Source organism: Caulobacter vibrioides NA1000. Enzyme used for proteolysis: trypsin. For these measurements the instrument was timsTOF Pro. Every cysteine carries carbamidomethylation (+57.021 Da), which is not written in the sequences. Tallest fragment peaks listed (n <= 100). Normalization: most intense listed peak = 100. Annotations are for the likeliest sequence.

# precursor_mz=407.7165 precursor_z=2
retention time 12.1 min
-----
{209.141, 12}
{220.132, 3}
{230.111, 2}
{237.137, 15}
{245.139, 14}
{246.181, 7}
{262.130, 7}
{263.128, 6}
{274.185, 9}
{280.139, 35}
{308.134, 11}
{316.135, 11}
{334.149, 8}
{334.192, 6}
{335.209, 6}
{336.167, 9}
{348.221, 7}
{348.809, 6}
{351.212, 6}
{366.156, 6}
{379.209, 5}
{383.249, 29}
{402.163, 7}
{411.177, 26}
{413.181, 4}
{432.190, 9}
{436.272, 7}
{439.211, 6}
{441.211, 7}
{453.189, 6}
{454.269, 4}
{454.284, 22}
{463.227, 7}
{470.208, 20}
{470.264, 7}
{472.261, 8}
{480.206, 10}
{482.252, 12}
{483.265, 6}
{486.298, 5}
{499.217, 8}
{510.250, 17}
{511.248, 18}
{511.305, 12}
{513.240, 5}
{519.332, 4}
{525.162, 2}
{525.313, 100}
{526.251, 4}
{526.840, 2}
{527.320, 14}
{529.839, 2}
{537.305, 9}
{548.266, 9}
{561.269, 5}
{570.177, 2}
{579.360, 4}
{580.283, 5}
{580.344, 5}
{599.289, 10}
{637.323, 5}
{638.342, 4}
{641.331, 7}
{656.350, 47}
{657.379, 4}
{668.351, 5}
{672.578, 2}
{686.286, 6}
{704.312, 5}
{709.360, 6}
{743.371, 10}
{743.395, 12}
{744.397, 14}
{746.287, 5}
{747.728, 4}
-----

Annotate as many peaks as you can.
246.181 = y(2), 454.284 = y(4), 525.313 = y(5), 656.350 = y(6), 743.395 = y(7), 432.190 = b(5), 280.139 = int(AAH), 379.209 = int(AAHV), 411.177 = int(MAAH)

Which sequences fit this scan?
{"ASMAAHVK": "99%"}

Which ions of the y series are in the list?
y2, y4, y5, y6 and y7.

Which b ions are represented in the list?
b5.

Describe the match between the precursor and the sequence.
Expected m/z 407.7156; deviation +2.1 ppm.